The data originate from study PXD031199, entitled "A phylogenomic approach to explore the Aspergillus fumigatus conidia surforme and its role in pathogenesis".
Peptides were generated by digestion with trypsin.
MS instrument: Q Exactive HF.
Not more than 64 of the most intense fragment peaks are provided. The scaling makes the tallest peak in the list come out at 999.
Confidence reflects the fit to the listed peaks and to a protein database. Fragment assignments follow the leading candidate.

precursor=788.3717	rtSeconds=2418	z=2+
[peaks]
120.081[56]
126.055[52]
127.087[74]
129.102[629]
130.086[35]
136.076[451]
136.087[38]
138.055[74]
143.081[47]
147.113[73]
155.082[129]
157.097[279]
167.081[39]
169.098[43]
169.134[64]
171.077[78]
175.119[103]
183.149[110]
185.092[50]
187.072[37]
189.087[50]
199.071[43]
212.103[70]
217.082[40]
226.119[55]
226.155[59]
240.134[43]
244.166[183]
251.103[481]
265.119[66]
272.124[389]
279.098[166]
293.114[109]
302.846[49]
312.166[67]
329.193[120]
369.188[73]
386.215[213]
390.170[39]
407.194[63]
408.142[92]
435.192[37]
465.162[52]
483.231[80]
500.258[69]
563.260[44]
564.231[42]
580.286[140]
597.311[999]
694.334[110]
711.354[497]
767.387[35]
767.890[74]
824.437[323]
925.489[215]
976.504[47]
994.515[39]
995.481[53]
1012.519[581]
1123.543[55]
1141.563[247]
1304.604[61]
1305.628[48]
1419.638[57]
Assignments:
* 175.119 = y1
* 329.193 = y3
* 386.215 = y4
* 500.258 = y5
* 597.311 = y6
* 711.354 = y7
* 824.437 = y8
* 925.489 = y9
* 1012.519 = y10
* 1141.563 = y11
* 1419.638 = y13
* 157.097 = b2
* 272.124 = b3
* 435.192 = b4
* 564.231 = b5
* 312.166 = y3-NH3
* 369.188 = y4-NH3
* 483.231 = y5-NH3
* 580.286 = y6-NH3
* 694.334 = y7-NH3
* 994.515 = y10-H2O
* 1123.543 = y11-H2O
* 129.102 = a2
* 407.194 = a4
* 127.087 = int(GP-CO)
* 155.082 = int(GP)
* 171.077 = int(ST-H2O)
* 189.087 = int(ST)
* 199.071 = int(ES-H2O)
* 212.103 = int(NP)
* 217.082 = int(ES)
* 251.103 = int(DY-CO)
* 265.119 = int(YE-CO)
* 279.098 = int(DY)
* 293.114 = int(YE)
* 408.142 = int(DYE)
* 136.076 = immonium Y
ID: GVDYESTLNPNGPGR, probability 99%
PTMs: none; Explained intensity: 82%; Backbone bonds with an ion: 12 of 14; Observed mass: 1574.729 Da; Order not shown by the fragments: G1-V2, P13-G14